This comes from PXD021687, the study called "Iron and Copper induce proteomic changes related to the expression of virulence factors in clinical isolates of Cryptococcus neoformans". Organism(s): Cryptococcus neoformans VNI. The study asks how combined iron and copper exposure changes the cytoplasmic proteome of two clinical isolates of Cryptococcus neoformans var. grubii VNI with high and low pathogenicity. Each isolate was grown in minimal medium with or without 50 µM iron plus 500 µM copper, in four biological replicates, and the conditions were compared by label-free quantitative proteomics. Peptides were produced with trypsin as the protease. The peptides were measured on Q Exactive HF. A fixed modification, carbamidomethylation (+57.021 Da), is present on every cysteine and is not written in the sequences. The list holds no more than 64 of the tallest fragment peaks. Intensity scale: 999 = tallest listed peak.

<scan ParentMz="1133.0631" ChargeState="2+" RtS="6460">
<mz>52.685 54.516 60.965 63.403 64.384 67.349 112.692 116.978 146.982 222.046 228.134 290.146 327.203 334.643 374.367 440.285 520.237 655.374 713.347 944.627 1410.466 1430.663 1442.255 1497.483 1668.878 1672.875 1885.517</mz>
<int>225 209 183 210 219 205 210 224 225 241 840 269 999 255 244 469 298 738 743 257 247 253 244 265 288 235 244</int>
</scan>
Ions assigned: 228.134: b2, 290.146: y2, 327.203: b3, 440.285: b4, 520.237: y4, 655.374: b6
Possible sequences: {"NIVLNTPFLSSPM(ox)DTVTEDR": 0.90}
Share of listed intensity explained: 40%; Observed mass: 2264.112 Da